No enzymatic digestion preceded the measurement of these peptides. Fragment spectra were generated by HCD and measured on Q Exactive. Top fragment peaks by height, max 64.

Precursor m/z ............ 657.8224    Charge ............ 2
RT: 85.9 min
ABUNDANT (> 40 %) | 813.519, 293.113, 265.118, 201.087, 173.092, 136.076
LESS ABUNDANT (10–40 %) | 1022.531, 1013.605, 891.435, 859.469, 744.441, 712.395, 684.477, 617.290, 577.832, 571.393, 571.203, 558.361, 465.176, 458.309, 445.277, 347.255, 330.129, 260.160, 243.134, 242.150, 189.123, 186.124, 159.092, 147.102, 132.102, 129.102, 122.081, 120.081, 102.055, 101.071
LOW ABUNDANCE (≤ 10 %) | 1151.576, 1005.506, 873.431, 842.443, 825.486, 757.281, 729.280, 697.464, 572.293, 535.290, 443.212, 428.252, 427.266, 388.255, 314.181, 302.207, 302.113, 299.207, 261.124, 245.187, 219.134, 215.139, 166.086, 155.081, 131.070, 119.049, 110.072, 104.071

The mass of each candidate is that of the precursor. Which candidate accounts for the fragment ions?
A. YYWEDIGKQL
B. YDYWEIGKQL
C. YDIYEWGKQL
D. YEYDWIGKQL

The peptide is YEYDWIGKQL (D). Ion matches (b and y): 7 for A, 7 for B, 5 for C and 12 for D.

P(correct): 0.99
Interpreted peaks: [(101.071, "immonium Q"), (102.055, "immonium E"), (132.102, "y1"), (136.076, "immonium Y"), (159.092, "immonium W"), (186.124, "int. GK"), (242.150, "y2-H2O"), (243.134, "y2-NH3"), (260.160, "y2"), (265.118, "a2"), (293.113, "b2"), (299.207, "int. IGK"), (302.113, "int. DW"), (314.181, "int. GKQ"), (388.255, "y3"), (427.266, "y4-H2O"), (428.252, "y4-NH3"), (445.277, "y4"), (465.176, "int. YDW"), (558.361, "y5"), (571.203, "b4"), (744.441, "y6"), (757.281, "b5"), (842.443, "y7-NH3"), (859.469, "y7"), (1005.506, "y8-NH3"), (1022.531, "y8"), (1151.576, "y9")]